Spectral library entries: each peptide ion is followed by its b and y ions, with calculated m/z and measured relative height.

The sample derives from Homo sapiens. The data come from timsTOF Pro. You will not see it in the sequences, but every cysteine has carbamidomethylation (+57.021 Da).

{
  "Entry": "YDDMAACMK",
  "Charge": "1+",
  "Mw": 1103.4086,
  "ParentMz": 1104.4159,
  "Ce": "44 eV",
  "mz": [394.124, 438.184, 580.258, 826.326, 827.270, 958.310],
  "height": [37, 59, 20, 15, 100, 49],
  "assignment": ["b3", "y3", "y5", "y7", "b7", "b8"]
}

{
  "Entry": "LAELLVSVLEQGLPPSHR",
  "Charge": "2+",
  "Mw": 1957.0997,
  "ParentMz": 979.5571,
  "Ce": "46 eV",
  "mz": [312.178, 314.171, 399.210, 427.255, 496.263, 540.339, 593.315, 639.408, 706.399, 726.440, 763.421, 825.508, 891.480, 938.592, 1020.522, 1067.635, 1133.606, 1232.675, 1252.715, 1319.707, 1365.799, 1418.775],
  "height": [15, 29, 3, 15, 11, 15, 100, 29, 14, 16, 18, 3, 8, 15, 15, 7, 19, 7, 3, 7, 6, 3],
  "assignment": ["y2", "b3", "y3", "b4", "y4", "b5", "y5", "b6", "y6", "b7", "y7", "b8", "y8", "b9", "y9", "b10", "y10", "y11", "b12", "y12", "b13", "y13"]
}

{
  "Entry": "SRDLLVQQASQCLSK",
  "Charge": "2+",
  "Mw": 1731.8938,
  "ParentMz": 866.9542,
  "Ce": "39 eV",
  "mz": [234.145, 359.167, 472.251, 507.260, 585.336, 635.318, 684.404, 722.350, 812.462, 921.446, 940.521, 1011.558, 1049.504, 1098.590, 1148.573],
  "height": [23, 36, 60, 100, 76, 22, 49, 42, 10, 9, 9, 51, 38, 29, 25],
  "assignment": ["y2", "b3", "b4", "y4", "b5", "y5", "b6", "y6", "b7", "y8", "b8", "b9", "y9", "b10", "y10"]
}